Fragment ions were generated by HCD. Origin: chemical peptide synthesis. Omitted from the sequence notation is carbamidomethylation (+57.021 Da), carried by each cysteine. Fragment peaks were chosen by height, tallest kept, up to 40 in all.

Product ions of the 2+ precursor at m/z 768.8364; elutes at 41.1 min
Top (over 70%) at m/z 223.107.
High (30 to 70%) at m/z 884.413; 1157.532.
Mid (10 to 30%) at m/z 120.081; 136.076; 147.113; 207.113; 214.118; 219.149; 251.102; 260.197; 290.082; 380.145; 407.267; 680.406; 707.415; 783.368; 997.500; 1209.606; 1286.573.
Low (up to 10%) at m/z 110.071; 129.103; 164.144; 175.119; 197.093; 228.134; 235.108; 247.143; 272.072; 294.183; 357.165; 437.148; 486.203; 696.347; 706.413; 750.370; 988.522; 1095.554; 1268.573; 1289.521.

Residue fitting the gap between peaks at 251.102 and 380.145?
The difference is 129.043, which corresponds to glutamate (E), residue mass 129.043.

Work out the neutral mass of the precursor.
Result 1535.658 Da; calc: (m/z − 1.00728) × 2.

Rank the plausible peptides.
SYECLTSCEFLK
Probability correct: 99%

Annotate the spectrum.
120.081,imm(F)
129.103,y1-H2O
136.076,imm(Y)
147.113,y1
223.107,a2
251.102,b2
260.197,y2
272.072,int(EC-H2O)
290.082,int(EC)
380.145,b3
407.267,y3
437.148,int(CEF)
783.368,y6
884.413,y7
997.500,y8
1157.532,y9
1268.573,y10-H2O
1286.573,y10

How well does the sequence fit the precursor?
Calc. m/z 768.8391, error -3.5 ppm.